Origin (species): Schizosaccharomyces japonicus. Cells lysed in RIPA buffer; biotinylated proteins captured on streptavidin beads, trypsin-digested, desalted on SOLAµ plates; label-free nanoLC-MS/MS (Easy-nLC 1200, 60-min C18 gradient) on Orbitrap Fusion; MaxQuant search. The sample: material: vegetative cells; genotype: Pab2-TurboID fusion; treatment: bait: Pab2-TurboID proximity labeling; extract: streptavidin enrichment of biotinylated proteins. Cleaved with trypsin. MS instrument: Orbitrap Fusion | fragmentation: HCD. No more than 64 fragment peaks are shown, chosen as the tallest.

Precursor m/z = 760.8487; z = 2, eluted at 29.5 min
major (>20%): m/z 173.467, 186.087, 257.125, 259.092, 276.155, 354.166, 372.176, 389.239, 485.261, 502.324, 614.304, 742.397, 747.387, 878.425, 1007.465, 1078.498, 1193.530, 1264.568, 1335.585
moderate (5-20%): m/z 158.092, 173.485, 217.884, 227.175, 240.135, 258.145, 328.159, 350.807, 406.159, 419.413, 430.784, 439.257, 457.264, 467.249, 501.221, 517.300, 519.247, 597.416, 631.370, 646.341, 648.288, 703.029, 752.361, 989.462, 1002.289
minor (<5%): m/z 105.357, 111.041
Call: NAAADAEMTEAAEVK
How sure: very likely
Not ruled out: NAAADAEMTEAAVEK - long shot
These differ by one swap of neighbours.
Mods: none
Chemical formula: C61H101N17O26S
Precursor mass error: +0.3 ppm
Intensity explained: 38%
Cleavages seen: 9 of 14
Peptide ends: one end was not made by the enzyme
Order not fixed by the main ion series: N1-A2, A11-K15
Peak labels (best match): 158.092: a2, 186.087: b2, 257.125: b3, 328.159: b4, 517.300: y5, 646.341: y6, 747.387: y7, 878.425: y8, 989.462: y9-H2O, 1007.465: y9, 1078.498: y10, 1193.530: y11, 1264.568: y12, 1335.585: y13